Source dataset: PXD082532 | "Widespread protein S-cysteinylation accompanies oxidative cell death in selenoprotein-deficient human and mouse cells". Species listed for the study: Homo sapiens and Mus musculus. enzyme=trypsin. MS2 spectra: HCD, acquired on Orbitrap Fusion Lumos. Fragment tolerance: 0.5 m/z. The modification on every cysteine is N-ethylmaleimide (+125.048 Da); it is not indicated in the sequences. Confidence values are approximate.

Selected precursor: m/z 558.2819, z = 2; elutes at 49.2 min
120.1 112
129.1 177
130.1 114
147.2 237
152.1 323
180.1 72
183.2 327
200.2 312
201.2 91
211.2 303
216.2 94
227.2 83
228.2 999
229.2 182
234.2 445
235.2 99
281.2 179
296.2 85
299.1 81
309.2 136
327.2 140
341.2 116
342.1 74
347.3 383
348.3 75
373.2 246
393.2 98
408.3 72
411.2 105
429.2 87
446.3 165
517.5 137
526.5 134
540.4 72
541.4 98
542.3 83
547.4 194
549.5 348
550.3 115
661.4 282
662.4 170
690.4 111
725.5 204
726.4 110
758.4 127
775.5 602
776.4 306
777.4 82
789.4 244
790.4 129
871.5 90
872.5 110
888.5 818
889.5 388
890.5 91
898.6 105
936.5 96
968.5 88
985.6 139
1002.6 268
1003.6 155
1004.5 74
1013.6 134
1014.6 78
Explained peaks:
* 120.1 = Imm-F
* 129.1 = y(1)-H2O
* 147.2 = y(1)
* 152.1 = a(1)
* 180.1 = b(1)
* 299.1 = a(2)
* 309.2 = b(2)-H2O
* 327.2 = b(2)
* 373.2 = y(3)
* 408.3 = b(3)-H2O
* 549.5 = p-H2O 2+
* 690.4 = y(6)
* 725.5 = b(6)-H2O
* 726.4 = b(6)-H2O 13C
* 789.4 = y(7)
* 790.4 = y(7) 13C
* 936.5 = y(8)
Best match: [Acetyl]-HFVGM[Oxidation]LPEK (0.70); else other (0.30)
Measured neutral mass: 1114.549 Da